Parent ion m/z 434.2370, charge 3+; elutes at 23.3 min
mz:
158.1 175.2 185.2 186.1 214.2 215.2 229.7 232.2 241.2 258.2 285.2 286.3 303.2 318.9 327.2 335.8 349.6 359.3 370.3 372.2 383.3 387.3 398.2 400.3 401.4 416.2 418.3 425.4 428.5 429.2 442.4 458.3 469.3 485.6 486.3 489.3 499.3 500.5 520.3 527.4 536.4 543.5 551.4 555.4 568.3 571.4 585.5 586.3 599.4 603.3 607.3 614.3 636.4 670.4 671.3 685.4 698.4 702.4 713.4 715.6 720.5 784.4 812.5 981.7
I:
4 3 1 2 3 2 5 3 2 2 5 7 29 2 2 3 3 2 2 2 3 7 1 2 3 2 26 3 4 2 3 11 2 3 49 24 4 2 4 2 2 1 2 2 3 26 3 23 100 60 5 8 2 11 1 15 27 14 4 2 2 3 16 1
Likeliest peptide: TREVIVNADAGR (99%)
Error: -0.3 ppm; Matched intensity: 79%; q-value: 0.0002; Residues the ladder does not order: T1-E3
Fragment matches: y1 at 175.2 | y2 at 232.2 | y3 at 303.2 | y4 at 418.3 | y5 at 489.3 | y6 at 603.3 | y7 at 702.4 | b3 at 387.3 | b4 at 486.3 | b5 at 599.4 | b6 at 698.4 | b7 at 812.5 | b8++ at 442.4 | y1-NH3 at 158.1 | y2-H2O at 214.2 | y3-H2O at 285.2 | y6-NH3 at 586.3 | y7-NH3 at 685.4 | b4-NH3 at 469.3 | a5 at 571.4 | a6 at 670.4

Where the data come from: Conditions of this sample: run type: fraction series; organism: Candidatus Nanohaloarchaeum antarcticus with Halorubrum lacusprofundi (enrichment co-culture); material: cells (whole cell protein extract); extract: SDS-PAGE gel slice, in-gel trypsin digest; fraction: gel slice 52-95 kDa. Digestion of the proteins employed trypsin. Instrument = Orbitrap Fusion Lumos. MS2 resolution: low (0.5 m/z tolerance).